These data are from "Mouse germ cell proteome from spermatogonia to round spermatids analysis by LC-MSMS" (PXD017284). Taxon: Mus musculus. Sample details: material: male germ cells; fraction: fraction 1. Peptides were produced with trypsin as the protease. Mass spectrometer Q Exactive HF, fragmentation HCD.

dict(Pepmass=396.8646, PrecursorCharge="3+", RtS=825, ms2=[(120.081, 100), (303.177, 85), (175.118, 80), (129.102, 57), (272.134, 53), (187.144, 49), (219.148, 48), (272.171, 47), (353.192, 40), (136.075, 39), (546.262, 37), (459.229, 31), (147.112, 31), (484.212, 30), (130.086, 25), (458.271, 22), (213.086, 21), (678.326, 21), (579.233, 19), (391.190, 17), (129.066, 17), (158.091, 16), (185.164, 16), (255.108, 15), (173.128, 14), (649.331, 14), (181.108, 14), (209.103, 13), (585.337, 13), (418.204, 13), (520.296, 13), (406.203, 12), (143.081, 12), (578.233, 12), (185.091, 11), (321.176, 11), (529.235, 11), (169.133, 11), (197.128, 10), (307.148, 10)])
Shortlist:
#1 RDPN[Deamidated]NYRPR: 0.95
Formula: C49H77N19O16
Error: -6.4 ppm
Intensity explained: 33%
Bond coverage: 4 of 8
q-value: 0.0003
Source protein: ATP-binding cassette sub-family E member 1 (Abce1, P61222)
Residues: 568-576
Observed mass: 1187.572 Da
Order not shown by the fragments: R1-D2, P3-N4, N5-R7
Assigned peaks: 136.075 (Y immonium), 158.091 (y1-NH3), 175.118 (y1), 255.108 (b2-NH3), 272.134 (b2), 272.171 (y2), 353.192 (y5²⁺), 391.190 (precursor-NH3³⁺), 459.229 (y7²⁺), 484.212 (b4)